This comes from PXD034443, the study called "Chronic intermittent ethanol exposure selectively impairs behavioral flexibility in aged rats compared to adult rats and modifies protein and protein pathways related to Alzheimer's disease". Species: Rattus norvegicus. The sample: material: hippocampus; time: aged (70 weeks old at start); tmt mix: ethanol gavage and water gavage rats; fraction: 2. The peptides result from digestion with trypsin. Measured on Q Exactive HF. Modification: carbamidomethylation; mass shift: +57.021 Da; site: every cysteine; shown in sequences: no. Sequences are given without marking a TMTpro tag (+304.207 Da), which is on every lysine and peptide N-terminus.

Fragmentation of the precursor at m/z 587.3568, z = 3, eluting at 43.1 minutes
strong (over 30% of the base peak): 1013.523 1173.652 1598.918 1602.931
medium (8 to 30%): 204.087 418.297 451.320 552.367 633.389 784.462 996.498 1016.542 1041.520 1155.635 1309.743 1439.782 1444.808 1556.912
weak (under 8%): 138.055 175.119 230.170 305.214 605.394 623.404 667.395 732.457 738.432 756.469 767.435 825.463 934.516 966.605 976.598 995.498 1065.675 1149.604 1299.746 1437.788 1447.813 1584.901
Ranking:
* RPPEPLVTDK (very likely)
Chemical formula: C67[13C]14H136N16[15N]4O22
Theoretical neutral mass: 1759.0489 Da
Precursor error: -0.2 ppm
Organism: Rattus norvegicus
Measured neutral mass: 1759.049 Da
Marked peaks: intact tag (305.214) | y1 (451.320) | y3 (667.395) | a4 (756.469) | b4-NH3 (767.435) | b4 (784.462) | y6 (976.598) | y9 (1299.746) | b9 (1309.743)